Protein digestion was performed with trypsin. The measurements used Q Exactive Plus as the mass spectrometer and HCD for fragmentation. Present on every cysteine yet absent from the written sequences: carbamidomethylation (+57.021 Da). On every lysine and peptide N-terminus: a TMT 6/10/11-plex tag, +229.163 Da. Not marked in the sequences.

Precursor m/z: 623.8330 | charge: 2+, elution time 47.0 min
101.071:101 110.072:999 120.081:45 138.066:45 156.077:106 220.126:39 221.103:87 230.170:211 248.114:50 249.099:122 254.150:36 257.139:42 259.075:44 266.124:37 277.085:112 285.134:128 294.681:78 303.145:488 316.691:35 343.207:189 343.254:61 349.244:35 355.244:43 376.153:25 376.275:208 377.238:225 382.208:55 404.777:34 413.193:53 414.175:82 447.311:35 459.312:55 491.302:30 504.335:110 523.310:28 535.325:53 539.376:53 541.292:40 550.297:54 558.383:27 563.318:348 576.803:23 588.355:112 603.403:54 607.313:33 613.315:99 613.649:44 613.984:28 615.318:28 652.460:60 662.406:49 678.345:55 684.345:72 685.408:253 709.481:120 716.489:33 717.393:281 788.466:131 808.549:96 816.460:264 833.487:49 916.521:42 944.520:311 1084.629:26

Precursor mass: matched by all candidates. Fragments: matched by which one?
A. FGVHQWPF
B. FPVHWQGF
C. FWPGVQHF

Option C.

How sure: high
What each peak is: Q immonium at 101.071; H immonium at 110.072; F immonium at 120.081; whole tag at 230.170; int(PGV) at 254.150; int(QH) at 266.124; y2-H2O at 285.134; y2 at 303.145; a1 at 349.244; b1 at 377.238; int(PGVQ) at 382.208; y3-H2O at 413.193; y3-NH3 at 414.175; a2 at 535.325; b7 2+ at 541.292; b2 at 563.318; precursor-NH3 2+ at 615.318; y6 at 684.345; b4 at 717.393; a5 at 788.466; b5 at 816.460; a6 at 916.521; b6 at 944.520